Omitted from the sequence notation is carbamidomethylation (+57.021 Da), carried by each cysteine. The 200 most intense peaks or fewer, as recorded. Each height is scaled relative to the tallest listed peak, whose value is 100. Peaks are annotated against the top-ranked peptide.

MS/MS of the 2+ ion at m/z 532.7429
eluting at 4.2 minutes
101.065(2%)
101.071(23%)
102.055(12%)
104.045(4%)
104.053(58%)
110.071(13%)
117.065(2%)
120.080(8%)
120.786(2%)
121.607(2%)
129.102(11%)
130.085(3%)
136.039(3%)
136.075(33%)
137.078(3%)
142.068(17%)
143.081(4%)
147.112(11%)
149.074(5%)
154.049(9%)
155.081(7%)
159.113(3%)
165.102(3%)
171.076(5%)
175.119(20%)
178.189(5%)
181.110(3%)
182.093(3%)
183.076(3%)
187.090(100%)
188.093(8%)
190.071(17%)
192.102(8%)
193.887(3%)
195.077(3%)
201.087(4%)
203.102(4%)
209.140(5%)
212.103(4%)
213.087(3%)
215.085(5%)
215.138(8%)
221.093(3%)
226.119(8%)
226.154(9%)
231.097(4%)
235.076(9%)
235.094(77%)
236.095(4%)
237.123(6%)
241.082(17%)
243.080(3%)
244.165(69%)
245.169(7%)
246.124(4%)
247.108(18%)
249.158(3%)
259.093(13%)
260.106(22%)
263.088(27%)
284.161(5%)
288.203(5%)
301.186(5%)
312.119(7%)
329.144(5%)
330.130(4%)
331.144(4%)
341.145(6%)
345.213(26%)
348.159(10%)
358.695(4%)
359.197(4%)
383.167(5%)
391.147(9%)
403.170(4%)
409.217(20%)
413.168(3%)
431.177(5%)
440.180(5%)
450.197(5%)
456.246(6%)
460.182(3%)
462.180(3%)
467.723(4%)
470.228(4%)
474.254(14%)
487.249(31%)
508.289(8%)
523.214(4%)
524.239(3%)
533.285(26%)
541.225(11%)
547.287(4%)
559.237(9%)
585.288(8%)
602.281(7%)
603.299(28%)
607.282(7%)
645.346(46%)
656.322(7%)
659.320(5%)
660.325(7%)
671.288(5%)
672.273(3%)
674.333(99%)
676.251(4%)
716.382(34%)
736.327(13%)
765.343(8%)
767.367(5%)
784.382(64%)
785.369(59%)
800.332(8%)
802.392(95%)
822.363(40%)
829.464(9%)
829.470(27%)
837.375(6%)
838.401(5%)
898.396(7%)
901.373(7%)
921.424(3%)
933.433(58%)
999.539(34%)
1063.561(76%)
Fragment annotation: 147.112 [y1]; 244.165 [y2]; 345.213 [y3]; 474.254 [y4]; 603.299 [y5]; 674.333 [y6]; 802.392 [y7]; 933.433 [y8]; 263.088 [b2]; 391.147 [b3]; 462.180 [b4]; 129.102 [y1-H2O]; 130.085 [y1-NH3]; 226.154 [y2-H2O]; 456.246 [y4-H2O]; 585.288 [y5-H2O]; 656.322 [y6-H2O]; 784.382 [y7-H2O]; 785.369 [y7-NH3]; 235.094 [a2]; 183.076 [internal-AE-H2O]; 201.087 [internal-AE]; 203.102 [internal-ET-CO]; 213.087 [internal-ET-H2O]; 231.097 [internal-ET]; 241.082 [internal-EE-H2O]; 259.093 [internal-EE]; 260.106 [internal-MQ]; 312.119 [internal-AEE-H2O]; 329.144 [internal-QAE]; 330.130 [internal-AEE]; 331.144 [internal-MQA]; 431.177 [internal-AEET]; 460.182 [internal-MQAE]; 101.071 [immonium Q]; 102.055 [immonium E]; 104.053 [immonium M]; 236.095 [a2 13C]; 245.169 [y2 13C]
Interpretation: MMQAEETPK, 99%
Modified residues: none
Bond coverage: 8 of 8
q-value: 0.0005
Neutral mass: 1063.471 Da
Stretches of unproven order: none

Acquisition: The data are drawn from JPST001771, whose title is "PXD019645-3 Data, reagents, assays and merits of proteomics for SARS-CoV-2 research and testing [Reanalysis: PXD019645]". Proteolysis was carried out with trypsin. Acquisition instrument: Orbitrap Fusion Lumos.